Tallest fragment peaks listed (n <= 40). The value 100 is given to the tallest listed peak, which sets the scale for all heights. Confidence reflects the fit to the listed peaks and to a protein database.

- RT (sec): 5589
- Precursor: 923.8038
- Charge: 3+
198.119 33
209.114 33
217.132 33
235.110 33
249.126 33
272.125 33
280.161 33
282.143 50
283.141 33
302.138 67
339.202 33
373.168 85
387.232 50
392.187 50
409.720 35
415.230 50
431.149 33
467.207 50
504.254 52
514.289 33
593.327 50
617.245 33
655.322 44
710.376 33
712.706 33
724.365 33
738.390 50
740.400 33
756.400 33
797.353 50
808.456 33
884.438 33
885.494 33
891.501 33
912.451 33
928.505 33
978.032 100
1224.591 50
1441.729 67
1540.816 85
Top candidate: TAEAVDDIPFGIVSNDAVFSKFEVAK
Est. probability: 90%
Theoretical neutral mass: 2768.3909 Da | Explained intensity: 33% | Cleavages seen: 7 of 25 | Order not shown by the fragments: T1-E3, V5-I8, P9-I12, S14-F19, S20-K21, F22-K26
Labelled peaks: 978.03 y18++ | 373.17 b4 | 1540.82 y14 | 302.14 b3 | 1441.73 y13 | 593.33 y5 | 797.35 b8-H2O | 272.13 int AEA | 808.46 y7

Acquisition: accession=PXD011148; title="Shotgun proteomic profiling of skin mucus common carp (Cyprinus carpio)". Sample: Cyprinus carpio. Sample details: material: skin mucus; treatment: non-exposed control; group: non-exposed control. Protein digestion was performed with trypsin. The experiment used TripleTOF 5600 as its mass spectrometer.